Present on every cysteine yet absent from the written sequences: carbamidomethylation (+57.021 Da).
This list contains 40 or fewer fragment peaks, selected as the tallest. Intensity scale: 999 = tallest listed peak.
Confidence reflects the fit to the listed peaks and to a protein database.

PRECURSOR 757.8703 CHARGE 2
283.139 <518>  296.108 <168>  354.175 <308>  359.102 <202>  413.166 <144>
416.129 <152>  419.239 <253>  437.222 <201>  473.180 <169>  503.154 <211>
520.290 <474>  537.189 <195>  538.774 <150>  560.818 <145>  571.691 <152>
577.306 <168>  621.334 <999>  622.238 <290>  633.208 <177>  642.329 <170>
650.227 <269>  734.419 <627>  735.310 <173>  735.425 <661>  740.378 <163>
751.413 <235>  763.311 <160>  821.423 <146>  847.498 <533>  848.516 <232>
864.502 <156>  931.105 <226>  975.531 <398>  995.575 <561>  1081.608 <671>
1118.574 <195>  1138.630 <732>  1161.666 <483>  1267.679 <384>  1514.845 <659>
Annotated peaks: 419.239 -> y(3), 520.290 -> y(4), 621.334 -> y(5), 734.419 -> y(6), 847.498 -> y(7), 1081.608 -> y(9), 1138.630 -> y(10), 1267.679 -> y(11), 560.818 -> y(10)-18(2+), 359.102 -> b(3)-18, 416.129 -> b(4)-18, 503.154 -> b(5)-18, 650.227 -> b(6)-18, 763.311 -> b(7)-18
Peptide call: CSEGSFLLTTFPR
P(correct): 99%
Modifications: only the fixed ones
Chemical formula: C67H103N17O21S
Monoisotopic mass: 1513.7235 Da
Matched intensity: 45%
Bonds covered: 8 of 12
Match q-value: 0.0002
Organism: Homo sapiens
Observed mass: 1513.726 Da
Order taken from the database: C1-S2, S5-F6, F11-R13

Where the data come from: Derived from Homo sapiens. Protease: trypsin. These spectra were measured on timsTOF Pro. These are deconvoluted peaks, so an ion of higher charge, the precursor included, can appear at its 1+ m/z.